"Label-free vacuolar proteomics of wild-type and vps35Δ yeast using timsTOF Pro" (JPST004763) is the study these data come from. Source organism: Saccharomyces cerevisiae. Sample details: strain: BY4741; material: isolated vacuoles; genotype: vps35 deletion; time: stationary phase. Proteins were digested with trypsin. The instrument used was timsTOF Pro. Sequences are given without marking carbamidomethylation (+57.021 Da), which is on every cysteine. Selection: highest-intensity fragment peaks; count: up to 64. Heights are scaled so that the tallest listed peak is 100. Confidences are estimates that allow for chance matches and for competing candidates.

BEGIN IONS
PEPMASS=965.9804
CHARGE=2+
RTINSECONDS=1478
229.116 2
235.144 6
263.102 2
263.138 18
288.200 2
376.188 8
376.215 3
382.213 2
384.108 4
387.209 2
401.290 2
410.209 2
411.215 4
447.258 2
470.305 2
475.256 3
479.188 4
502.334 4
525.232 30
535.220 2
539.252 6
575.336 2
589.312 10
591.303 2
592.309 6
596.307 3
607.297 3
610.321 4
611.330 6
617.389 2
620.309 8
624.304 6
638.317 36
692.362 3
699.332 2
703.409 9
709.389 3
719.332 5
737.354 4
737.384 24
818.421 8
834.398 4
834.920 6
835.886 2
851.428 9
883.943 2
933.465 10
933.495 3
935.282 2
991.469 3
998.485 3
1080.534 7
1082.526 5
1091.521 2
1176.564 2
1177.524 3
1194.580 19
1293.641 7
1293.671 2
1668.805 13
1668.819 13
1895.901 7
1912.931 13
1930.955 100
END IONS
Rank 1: YVFDIVNFDDSNTLIR
How sure: confident, 99%
Chemical formula: C88H131N21O28
Theoretical neutral mass: 1929.9472 Da
Cleavages seen: 12 of 15
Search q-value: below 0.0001
Neutral mass: 1929.946 Da
Labelled peaks: 229.116 internal-DI, 235.144 a2, 263.102 internal-FD, 263.138 b2, 288.200 y2, 376.188 internal-FDI, 382.213 a3, 401.290 y3, 410.209 b3, 475.256 internal-VFDI, 502.334 y4, 525.232 b4, 610.321 a5, 620.309 b5-H2O, 638.317 b5, 703.409 y6, 709.389 a6, 737.384 b6, 818.421 y7, 834.398 b7-NH3, 834.920 y14 2+, 851.428 b7, 933.465 y8, 998.485 b8, 1080.534 y9, 1176.564 y10-H2O, 1194.580 y10, 1293.641 y11, 1668.819 y14, 1930.955 precursor